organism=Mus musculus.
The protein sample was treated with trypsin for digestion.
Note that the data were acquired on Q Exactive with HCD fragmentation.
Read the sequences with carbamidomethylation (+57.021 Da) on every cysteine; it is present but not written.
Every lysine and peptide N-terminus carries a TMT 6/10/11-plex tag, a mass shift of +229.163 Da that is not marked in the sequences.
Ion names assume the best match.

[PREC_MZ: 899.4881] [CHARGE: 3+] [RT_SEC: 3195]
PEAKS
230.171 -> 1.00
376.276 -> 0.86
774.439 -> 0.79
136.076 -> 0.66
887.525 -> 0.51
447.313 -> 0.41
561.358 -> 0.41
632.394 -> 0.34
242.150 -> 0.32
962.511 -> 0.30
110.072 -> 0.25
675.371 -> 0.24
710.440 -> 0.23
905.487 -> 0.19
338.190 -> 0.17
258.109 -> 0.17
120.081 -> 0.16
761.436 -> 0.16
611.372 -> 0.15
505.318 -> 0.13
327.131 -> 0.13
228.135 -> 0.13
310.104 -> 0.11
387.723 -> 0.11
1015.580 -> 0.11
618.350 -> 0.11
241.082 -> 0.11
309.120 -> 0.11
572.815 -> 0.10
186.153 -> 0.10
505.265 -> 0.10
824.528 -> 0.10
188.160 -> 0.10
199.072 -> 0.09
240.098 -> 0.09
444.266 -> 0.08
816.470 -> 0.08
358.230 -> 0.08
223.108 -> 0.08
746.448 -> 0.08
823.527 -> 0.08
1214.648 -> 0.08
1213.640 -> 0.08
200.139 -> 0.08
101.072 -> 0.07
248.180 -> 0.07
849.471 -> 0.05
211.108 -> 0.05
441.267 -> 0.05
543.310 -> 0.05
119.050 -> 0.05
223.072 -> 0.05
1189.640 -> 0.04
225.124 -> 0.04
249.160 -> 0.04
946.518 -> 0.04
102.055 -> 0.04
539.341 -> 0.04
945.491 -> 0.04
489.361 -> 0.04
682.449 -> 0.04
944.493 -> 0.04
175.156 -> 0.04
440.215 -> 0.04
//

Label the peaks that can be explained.
101.07  Imm-Q
102.06  Imm-E
136.08  Imm-Y
200.14  int(LN-CO)
228.14  int(LN)
230.17  intact tag
240.10  int(QE-H2O)
242.15  int(LQ)
258.11  int(QE)
358.23  b1+
376.28  y1+
441.27  b2-CH4SO+
447.31  y2+
505.27  b2+
561.36  y3+
611.37  b4-CH4SO+
618.35  b3+
632.39  y4+
675.37  b4+
710.44  b5-CH4SO+
746.45  a5+
761.44  y5+
774.44  b5+
823.53  b6-CH4SO+
887.53  b6+
905.49  y7+
944.49  y8-H2O+
945.49  y8-NH3+
962.51  y8+
1015.58  b7+
1189.64  y10+
1213.64  b9-H2O+
1214.65  b9-H2O+ isotope

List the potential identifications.
QM(+15.99)IGVLQESYLNLGGSEANAK (0.99)